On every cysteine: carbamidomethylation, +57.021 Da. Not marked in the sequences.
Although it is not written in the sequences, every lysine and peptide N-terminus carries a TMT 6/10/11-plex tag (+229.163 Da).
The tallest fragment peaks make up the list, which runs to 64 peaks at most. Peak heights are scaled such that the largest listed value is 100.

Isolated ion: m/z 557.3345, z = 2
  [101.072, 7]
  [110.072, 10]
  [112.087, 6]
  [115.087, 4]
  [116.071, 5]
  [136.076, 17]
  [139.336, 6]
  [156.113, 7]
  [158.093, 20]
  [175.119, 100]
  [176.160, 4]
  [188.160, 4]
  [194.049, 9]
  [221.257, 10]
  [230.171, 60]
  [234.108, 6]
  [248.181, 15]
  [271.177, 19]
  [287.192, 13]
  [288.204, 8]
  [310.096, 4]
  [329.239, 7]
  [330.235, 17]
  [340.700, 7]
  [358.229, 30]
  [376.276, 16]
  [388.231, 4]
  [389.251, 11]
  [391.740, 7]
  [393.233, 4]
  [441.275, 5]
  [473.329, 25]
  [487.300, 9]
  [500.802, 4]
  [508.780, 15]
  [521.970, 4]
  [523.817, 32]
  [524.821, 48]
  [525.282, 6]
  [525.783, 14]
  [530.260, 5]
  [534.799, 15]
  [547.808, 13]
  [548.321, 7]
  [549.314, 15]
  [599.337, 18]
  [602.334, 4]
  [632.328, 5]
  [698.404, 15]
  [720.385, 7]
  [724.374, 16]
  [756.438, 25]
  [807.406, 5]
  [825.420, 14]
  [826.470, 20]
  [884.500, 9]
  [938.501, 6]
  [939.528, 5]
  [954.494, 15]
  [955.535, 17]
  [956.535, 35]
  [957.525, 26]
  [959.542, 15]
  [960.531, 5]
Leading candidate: GAPGSVQIR
ID confidence: 0.99
Modified residues: only the fixed ones | Chemical formula: C45[13C]4H85N14[15N]O14 | Calculated monoisotopic mass: 1112.6505 Da | Precursor error: +3.5 ppm | Intensity explained: 39% | Bond coverage: 6 of 8 | Measured neutral mass: 1112.654 Da | Order taken from the database: P3-S5
Marked peaks:
  [101.072, 7] "immonium Q"
  [110.072, 10] "unknown"
  [112.087, 6] "immonium R-NH3"
  [115.087, 4] "unknown"
  [116.071, 5] "unknown"
  [136.076, 17] "unknown"
  [139.336, 6] "unknown"
  [156.113, 7] "unknown"
  [158.093, 20] "y1-NH3"
  [175.119, 100] "y1"
  [176.160, 4] "unknown"
  [188.160, 4] "unknown"
  [194.049, 9] "unknown"
  [221.257, 10] "unknown"
  [230.171, 60] "whole tag"
  [234.108, 6] "unknown"
  [248.181, 15] "unknown"
  [271.177, 19] "y2-NH3"
  [287.192, 13] "b1"
  [288.204, 8] "y2"
  [310.096, 4] "unknown"
  [329.239, 7] "unknown"
  [330.235, 17] "a2"
  [340.700, 7] "unknown"
  [358.229, 30] "b2"
  [376.276, 16] "unknown"
  [388.231, 4] "unknown"
  [389.251, 11] "unknown"
  [391.740, 7] "unknown"
  [393.233, 4] "unknown"
  [441.275, 5] "unknown"
  [473.329, 25] "unknown"
  [487.300, 9] "unknown"
  [500.802, 4] "unknown"
  [508.780, 15] "unknown"
  [521.970, 4] "unknown"
  [523.817, 32] "unknown"
  [524.821, 48] "unknown"
  [525.282, 6] "unknown"
  [525.783, 14] "unknown"
  [530.260, 5] "unknown"
  [534.799, 15] "unknown"
  [547.808, 13] "unknown"
  [548.321, 7] "unknown"
  [549.314, 15] "unknown"
  [599.337, 18] "b5"
  [602.334, 4] "unknown"
  [632.328, 5] "unknown"
  [698.404, 15] "b6"
  [720.385, 7] "unknown"
  [724.374, 16] "unknown"
  [756.438, 25] "y7"
  [807.406, 5] "unknown"
  [825.420, 14] "unknown"
  [826.470, 20] "b7"
  [884.500, 9] "unknown"
  [938.501, 6] "unknown"
  [939.528, 5] "unknown"
  [954.494, 15] "unknown"
  [955.535, 17] "unknown"
  [956.535, 35] "unknown"
  [957.525, 26] "unknown"
  [959.542, 15] "unknown"
  [960.531, 5] "unknown"
Probably co-isolated: YTTETIR (2+), giving y3 = 389.25 | b4 = 724.37 | b5 = 825.42 | b6 = 938.50

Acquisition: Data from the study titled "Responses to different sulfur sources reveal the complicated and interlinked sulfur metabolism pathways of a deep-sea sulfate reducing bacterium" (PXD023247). The origin of the sample is Oceanidesulfovibrio marinus. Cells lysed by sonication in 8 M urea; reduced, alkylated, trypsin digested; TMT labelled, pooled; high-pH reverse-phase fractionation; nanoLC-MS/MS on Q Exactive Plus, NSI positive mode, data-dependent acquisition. Conditions of this sample: run type: fraction series; strain: CS1; material: cells. Digestion enzyme: trypsin. How were the spectra acquired? On Q Exactive Plus, using HCD.